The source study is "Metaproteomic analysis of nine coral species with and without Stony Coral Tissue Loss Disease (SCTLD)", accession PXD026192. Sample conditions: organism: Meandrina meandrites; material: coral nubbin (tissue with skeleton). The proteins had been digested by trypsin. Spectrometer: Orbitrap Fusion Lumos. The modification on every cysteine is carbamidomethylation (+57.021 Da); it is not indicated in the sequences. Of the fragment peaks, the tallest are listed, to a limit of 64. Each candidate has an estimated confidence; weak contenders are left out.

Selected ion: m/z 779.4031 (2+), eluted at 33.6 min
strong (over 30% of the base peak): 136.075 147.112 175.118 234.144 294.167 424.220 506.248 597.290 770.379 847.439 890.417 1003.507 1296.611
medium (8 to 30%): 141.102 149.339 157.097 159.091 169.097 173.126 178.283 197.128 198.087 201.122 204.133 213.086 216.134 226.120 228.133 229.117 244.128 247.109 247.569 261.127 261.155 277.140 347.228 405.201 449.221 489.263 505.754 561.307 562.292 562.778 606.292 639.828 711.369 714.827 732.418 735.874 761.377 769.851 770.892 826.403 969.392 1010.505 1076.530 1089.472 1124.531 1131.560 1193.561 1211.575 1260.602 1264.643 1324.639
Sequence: HRPDLIDYNSLSK
Reliability: high
Mods: none
Chemical formula: C68H108N20O22
Precursor error: -2.0 ppm
Order not fixed by the main ion series: H1-R2, P3-D4
Marked peaks:
136.075	imm Y
147.112	y1
173.126	int. SL-CO
201.122	int. SL
213.086	int. PD
216.134	y2-H2O
229.117	int. DL
234.144	y2
277.140	b2-NH3
294.167	b2
347.228	y3
424.220	b7++
505.754	b8++
506.248	b4
562.778	b9++
597.290	b10-H2O++
606.292	b10++
711.369	y6
732.418	b6
770.892	p-NH3++
826.403	y7
847.439	b7
1010.505	b8
1124.531	b9
1193.561	b10-H2O
1211.575	b10
1264.643	y11
1324.639	b11